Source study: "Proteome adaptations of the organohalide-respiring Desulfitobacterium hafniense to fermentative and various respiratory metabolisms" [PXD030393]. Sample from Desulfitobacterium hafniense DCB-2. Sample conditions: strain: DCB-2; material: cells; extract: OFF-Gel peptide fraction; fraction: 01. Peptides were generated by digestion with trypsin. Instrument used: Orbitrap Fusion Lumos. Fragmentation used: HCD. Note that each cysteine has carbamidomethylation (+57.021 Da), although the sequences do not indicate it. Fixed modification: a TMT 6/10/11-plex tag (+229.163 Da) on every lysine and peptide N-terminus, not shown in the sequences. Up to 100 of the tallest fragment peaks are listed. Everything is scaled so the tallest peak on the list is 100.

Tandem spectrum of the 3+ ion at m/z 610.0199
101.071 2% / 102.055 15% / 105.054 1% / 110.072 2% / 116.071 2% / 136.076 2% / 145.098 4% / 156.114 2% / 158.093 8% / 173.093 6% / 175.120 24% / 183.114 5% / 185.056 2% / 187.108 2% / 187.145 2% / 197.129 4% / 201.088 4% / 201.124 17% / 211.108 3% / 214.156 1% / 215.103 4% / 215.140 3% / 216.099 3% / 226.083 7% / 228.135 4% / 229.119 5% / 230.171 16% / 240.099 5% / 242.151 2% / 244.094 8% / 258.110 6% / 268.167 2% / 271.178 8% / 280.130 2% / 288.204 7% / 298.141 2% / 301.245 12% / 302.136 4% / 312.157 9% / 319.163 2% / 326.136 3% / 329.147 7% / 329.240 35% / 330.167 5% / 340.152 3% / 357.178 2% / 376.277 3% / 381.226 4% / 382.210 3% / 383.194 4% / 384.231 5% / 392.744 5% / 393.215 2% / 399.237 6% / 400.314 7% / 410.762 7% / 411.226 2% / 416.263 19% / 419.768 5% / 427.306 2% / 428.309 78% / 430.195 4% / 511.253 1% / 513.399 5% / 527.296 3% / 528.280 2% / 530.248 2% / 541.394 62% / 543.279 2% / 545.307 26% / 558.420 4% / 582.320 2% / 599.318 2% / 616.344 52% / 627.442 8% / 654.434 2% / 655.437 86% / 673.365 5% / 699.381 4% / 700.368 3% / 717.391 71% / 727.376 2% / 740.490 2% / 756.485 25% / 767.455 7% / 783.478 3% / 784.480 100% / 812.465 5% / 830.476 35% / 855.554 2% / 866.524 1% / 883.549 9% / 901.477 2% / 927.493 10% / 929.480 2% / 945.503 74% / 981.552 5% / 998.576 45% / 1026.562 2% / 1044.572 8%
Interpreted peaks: 175.120 [y1 +R] | 288.204 [y2 +L] | 416.263 [y3 +Q] | 545.307 [y4 +E] | 616.344 [y5 +A] | 717.391 [y6 +T] | 830.476 [y7 +L] | 945.503 [y8 +D] | 1044.572 [y9 +V] | 329.240 [b1 +V] | 428.309 [b2 +V] | 541.394 [b3 +L] | 655.437 [b4 +N] | 784.480 [b5 +E] | 883.549 [b6 +V] | 998.576 [b7 +D] | 158.093 [y1-17] | 271.178 [y2-17] | 399.237 [y3-17] | 527.296 [y4-18] | 528.280 [y4-17] | 599.318 [y5-17] | 699.381 [y6-18] | 700.368 [y6-17] | 812.465 [y7-18] | 927.493 [y8-18] | 1026.562 [y9-18] | 767.455 [b5-17] | 866.524 [b6-17] | 981.552 [b7-17] | 301.245 [a1] | 400.314 [a2] | 513.399 [a3] | 627.442 [a4] | 756.485 [a5] | 855.554 [a6] | 145.098 [TA-28 internal] | 173.093 [TA internal] | 187.108 [VD-28 internal] | 187.145 [LT-28 internal] | 197.129 [LT-18 internal] | 201.088 [AE internal] | 201.124 [EV-28 internal] | 211.108 [EV-18 internal] | 214.156 [QL-28 internal] | 215.103 [VD internal] | 215.140 [LT internal] | 216.099 [NE-28 internal] | 226.083 [NE-18 internal] | 228.135 [LN internal] | 229.119 [EV internal] | 240.099 [EQ-18 internal] | 242.151 [QL internal] | 244.094 [NE internal] | 258.110 [EQ internal] | 302.136 [TAE internal] | 312.157 [DLT-18 internal] | 329.147 [AEQ internal] | 330.167 [DLT internal] | 357.178 [LNE internal] | 430.195 [TAEQ internal] | 101.071 [immonium Q] | 102.055 [immonium E] | 230.171 [tag ion]
Suggested sequence: VVLNEVDLTAEQLR
Confidence: 0.99
Error: +4.0 ppm; From protein: Glutamine--fructose-6-phosphate aminotransferase [isomerizing] (glmS, B8FX13); Residues: 276-289; Taxon: Desulfitobacterium hafniense; Observed mass: 1827.038 Da; Residues whose order the peaks leave open: none